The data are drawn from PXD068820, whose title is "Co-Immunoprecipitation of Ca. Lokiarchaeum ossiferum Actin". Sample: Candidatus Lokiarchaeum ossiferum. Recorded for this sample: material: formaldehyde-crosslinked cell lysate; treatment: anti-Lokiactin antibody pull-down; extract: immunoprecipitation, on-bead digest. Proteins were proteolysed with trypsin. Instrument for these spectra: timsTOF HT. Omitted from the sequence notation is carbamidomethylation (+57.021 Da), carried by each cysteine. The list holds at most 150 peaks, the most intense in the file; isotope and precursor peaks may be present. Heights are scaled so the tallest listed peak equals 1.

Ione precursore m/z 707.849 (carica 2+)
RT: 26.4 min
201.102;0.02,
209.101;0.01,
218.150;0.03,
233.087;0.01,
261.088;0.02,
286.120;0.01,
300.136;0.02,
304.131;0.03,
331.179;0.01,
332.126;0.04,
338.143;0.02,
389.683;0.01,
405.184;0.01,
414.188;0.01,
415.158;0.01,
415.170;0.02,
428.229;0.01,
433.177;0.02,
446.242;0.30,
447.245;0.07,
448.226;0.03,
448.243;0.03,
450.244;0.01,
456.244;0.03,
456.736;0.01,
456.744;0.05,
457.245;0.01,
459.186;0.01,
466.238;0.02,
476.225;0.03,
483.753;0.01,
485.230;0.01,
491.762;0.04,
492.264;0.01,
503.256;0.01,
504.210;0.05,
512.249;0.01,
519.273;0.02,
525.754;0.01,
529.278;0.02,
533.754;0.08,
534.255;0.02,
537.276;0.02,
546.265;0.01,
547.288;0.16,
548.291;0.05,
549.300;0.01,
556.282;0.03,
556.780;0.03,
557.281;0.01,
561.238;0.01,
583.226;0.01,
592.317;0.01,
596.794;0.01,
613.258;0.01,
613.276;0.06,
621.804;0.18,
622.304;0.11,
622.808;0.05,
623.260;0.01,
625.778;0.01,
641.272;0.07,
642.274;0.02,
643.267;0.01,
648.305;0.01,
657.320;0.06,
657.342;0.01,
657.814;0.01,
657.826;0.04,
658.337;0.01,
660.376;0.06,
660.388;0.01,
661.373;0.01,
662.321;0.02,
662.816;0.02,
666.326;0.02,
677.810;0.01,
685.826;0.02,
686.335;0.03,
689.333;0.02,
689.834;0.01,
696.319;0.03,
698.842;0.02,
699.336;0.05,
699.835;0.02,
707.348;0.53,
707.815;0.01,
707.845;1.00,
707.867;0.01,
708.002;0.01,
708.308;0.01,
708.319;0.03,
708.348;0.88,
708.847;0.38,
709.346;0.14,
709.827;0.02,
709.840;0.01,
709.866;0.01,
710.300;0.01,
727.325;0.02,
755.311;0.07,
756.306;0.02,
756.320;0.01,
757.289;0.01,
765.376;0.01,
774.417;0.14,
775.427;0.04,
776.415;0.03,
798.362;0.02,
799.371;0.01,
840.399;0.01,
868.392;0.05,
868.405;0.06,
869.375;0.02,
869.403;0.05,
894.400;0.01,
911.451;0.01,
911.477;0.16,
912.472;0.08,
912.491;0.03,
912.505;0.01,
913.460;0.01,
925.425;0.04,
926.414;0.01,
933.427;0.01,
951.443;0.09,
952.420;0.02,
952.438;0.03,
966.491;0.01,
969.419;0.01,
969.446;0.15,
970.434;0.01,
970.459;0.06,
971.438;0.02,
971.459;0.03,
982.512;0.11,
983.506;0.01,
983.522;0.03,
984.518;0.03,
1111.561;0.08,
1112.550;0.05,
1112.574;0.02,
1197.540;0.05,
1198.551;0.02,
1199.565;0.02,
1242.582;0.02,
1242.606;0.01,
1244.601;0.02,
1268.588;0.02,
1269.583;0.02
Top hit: TAMEAHNITPMAK (prob. 99%)
PTMs: none
Molecular formula: C59H99N17O19S2
Calculated mass: 1413.6745 Da
Bonds covered: 12 of 12
Protein's organism: Candidatus Lokiarchaeum
Stretches of unproven order: none
Peak assignments: 218.150: y_2, 446.242: y_4, 547.288: y_5, 660.376: y_6, 774.417: y_7, 911.477: y_8, 456.244: y_8++, 982.512: y_9, 491.762: y_9++, 1111.561: y_10, 556.282: y_10++, 1242.606: y_11, 621.804: y_11++, 657.320: y_12++, 304.131: b_3, 433.177: b_4, 504.210: b_5, 641.272: b_6, 755.311: b_7, 868.392: b_8, 969.446: b_9, 485.230: b_9++, 533.754: b_10++, 1197.540: b_11, 1268.588: b_12, 331.179: y_3-H2O, 529.278: y_5-H2O, 648.305: y_12-H2O++, 286.120: b_3-H2O, 415.170: b_4-H2O, 623.260: b_6-H2O, 951.443: b_9-H2O, 952.420: b_9-NH3, 476.225: b_9-H2O++, 625.778: b_12-H2O++, 405.184: a_4, 613.276: a_6, 727.325: a_7, 840.399: a_8, 698.842: precursor-H2O++, 699.336: precursor-NH3++, 707.845: precursor++, 261.088: int ME, 300.136: int PMA, 332.126: int AME, 466.238: int HNIT, 447.245: y_4 iso1, 492.264: y_9++ iso1, 534.255: b_10++ iso1, 548.291: y_5 iso1, 556.780: y_10++ iso1, 557.281: y_10++ iso2, 622.304: y_11++ iso1, 622.808: y_11++ iso2, 642.274: b_6 iso1, 657.826: y_12++ iso1, 661.373: y_6 iso1, 699.835: precursor-NH3++ iso1, 756.320: b_7 iso1, 869.403: b_8 iso1, 970.459: b_9 iso1, 971.459: b_9 iso2, 983.522: y_9 iso1, 984.518: y_9 iso2, 1112.574: y_10 iso1, 1198.551: b_11 iso1, 1199.565: b_11 iso2, 1269.583: b_12 iso1